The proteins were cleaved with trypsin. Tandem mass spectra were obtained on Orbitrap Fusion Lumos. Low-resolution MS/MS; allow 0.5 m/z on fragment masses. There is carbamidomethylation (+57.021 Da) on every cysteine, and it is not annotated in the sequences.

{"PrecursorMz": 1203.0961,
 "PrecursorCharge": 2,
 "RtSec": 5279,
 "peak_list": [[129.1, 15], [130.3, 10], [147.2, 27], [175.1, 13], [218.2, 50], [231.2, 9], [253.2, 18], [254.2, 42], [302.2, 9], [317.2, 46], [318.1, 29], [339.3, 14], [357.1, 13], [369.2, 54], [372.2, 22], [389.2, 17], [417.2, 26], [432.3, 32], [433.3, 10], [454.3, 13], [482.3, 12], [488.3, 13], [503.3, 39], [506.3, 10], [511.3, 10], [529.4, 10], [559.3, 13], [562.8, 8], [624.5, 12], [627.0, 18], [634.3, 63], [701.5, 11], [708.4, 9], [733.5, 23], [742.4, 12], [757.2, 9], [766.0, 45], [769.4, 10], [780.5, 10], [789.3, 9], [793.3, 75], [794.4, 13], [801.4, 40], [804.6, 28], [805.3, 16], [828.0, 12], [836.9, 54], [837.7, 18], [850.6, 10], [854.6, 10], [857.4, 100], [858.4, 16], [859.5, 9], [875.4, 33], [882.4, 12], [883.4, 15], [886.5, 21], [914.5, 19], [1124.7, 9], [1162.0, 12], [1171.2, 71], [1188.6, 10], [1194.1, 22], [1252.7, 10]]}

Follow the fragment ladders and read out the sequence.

Precursor record: m/z 1203.0961 | charge 2+ | neutral mass 2404.178 Da.

Beginning at water plus a proton (19.018), read the y ions from the C-terminus:
y1 147.2: +128.2 = K/Q
y2 218.2: +71.0 = A
y3 317.2: +99.0 = V
y4 432.3: +115.1 = D
y5 503.3: +71.0 = A
y6 634.3: +131.0 = M
y7 733.5: +99.2 = V
y8 804.6: +71.1 = A
y9 875.4: +70.8 = A
Subtracting the last y ion from MH+: 1529.8 = a gap of unknown composition

b series, reading in from the N-terminus, initial value a proton (1.007):
b2 254.2: +253.2 = possibly P + R (order not shown)
b3 369.2: +115.0 = D
b4 482.3: +113.1 = L/I
b6 742.4: +260.1 = possibly E + M, or F + L/I, or L/I + M(+15.99), or P + Y (order not shown)
b7 857.4: +115.0 = D
b8 914.5: +57.1 = G
b10 1124.7: +210.2 = possibly L/I + P (order not shown)
b11 1252.7: +128.0 = K/Q

The complement of y 875.4 lies 278.1 from b 1252.7: possibly D + Y, or F + M, or M + M(+15.99) (order not shown)

Partial sequence: <253.2>DL<260.1>DG<210.2>(K/Q)<278.1>AAVMADVA(K/Q). Mass does not tell L from I, so L stands for either.

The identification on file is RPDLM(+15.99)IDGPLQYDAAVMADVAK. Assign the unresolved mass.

Gap 253.2 -> RP (253.154)
Gap 260.1 -> M(+15.99)I (260.119)
Gap 210.2 -> PL (210.137)
Gap 278.1 -> YD (278.090)
Calculated mass 2404.177 Da; observed 2404.178 Da.

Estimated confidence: 0.99
Marked peaks: 129.1 is a1 or y1-H2O, 147.2 is y1, 218.2 is y2, 254.2 is b2, 317.2 is y3, 369.2 is b3, 432.3 is y4, 433.3 is y4 13C, 454.3 is a4, 482.3 is b4, 503.3 is y5, 627.0 is b11²⁺, 634.3 is y6, 733.5 is y7, 742.4 is b6, 766.0 is b13²⁺ or y15-H2O²⁺, 801.4 is b14²⁺, 804.6 is y8, 836.9 is b15²⁺, 857.4 is b7, 875.4 is y9, 886.5 is a8 or b16²⁺, 914.5 is b8, 1124.7 is b10, 1194.1 is prec-H2O²⁺, 1252.7 is b11